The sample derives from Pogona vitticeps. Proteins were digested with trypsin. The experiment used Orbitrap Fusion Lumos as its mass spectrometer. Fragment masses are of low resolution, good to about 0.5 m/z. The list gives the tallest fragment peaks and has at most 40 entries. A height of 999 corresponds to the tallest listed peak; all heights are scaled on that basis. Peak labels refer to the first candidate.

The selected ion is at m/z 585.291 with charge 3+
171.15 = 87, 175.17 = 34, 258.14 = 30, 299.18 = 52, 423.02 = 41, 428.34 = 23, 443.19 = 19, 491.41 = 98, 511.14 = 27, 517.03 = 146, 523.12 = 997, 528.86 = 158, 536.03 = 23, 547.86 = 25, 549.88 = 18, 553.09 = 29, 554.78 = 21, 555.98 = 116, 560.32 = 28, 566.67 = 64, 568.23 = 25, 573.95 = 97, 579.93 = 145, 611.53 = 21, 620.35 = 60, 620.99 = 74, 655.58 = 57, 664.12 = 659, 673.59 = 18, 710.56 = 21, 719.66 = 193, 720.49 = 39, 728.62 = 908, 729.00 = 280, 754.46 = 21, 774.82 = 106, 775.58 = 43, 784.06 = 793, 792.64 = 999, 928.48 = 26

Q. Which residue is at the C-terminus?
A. Residue: arginine (R).

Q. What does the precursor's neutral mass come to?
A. 1752.851 Da, from (m/z − 1.00728) × 3.

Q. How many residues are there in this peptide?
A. A total of 14 residues.

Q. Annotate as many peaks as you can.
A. y1 +R = 175.17 | y4 +EQK = 560.32 | y6 2+ +QR = 423.02 | y7 2+ +H = 491.41 | y8 2+ +E = 555.98 | y9 2+ +E = 620.35 | y10 2+ +S = 664.12 | y11 2+ +E = 728.62 | y12 2+ +Q = 792.64 | y12 3+ = 528.86 | b2 +GL = 171.15 | b3 +Q = 299.18 | b4 +E = 428.34 | y11-H2O 2+ = 719.66

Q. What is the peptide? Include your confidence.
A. GLQESEEHQREQKR
ID confidence: confident, 99%
Other candidates: nothing close

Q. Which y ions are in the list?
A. y1, y4, y6, y7, y8, y9, y10, y11 and y12.

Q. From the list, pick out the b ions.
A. b2, b3 and b4.

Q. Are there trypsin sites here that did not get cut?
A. Missed cleavages: 2; C-terminal to R10 and K13.

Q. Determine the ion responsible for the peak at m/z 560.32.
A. The peak at m/z 560.32 is the ion y4, which here means the last 4 residues (EQKR), charge 1+.